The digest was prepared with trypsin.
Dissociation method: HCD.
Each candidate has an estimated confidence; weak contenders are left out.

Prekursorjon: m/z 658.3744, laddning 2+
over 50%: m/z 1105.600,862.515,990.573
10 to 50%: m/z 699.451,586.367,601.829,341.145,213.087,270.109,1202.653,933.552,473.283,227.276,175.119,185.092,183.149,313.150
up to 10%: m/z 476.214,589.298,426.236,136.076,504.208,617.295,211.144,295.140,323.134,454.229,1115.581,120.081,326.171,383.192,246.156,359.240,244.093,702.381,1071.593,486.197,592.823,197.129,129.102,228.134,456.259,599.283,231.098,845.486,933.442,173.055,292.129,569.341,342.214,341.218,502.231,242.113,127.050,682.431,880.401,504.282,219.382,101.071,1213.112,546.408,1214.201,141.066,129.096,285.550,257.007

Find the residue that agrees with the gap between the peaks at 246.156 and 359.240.
The residue mass of leucine or isoleucine (L/I) is 113.084, which matches the gap of 113.084.

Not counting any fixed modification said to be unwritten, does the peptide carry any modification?
No reportable modification.

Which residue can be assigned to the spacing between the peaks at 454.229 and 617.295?
Here the gap is 163.066, a match for tyrosine (Y) with its residue mass of 163.063.

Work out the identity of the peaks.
{"175.119": "y1 +R", "246.156": "y2 +A", "359.240": "y3 +L", "473.283": "y4 +N", "586.367": "y5 +L", "699.451": "y6 +L", "862.515": "y7 +Y", "933.552": "y8 +A", "990.573": "y9 +G", "1105.600": "y10 +D", "1202.653": "y11 +P", "601.829": "y11^2+", "211.144": "b2 +LP", "326.171": "b3 +D", "383.192": "b4 +G", "454.229": "b5 +A", "617.295": "b6 +Y", "342.214": "y3-NH3", "456.259": "y4-NH3", "569.341": "y5-NH3", "682.431": "y6-NH3", "845.486": "y7-NH3", "592.823": "y11-H2O^2+", "599.283": "b6-H2O", "183.149": "a2", "426.236": "a5", "589.298": "a6", "173.055": "internal-DG", "185.092": "internal-PD-CO", "213.087": "internal-PD", "228.134": "internal-LN", "244.093": "internal-DGA", "270.109": "internal-PDG", "292.129": "internal-GAY", "341.145": "internal-PDGA", "341.218": "internal-LLN", "504.208": "internal-PDGAY", "504.282": "internal-YLLN", "136.076": "Y immonium"}

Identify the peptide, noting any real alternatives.
LPDGAYLLNLAR
Posterior probability: 99%

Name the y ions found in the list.
y1, y2, y3, y4, y5, y6, y7, y8, y9, y10 and y11.

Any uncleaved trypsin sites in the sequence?
None were missed.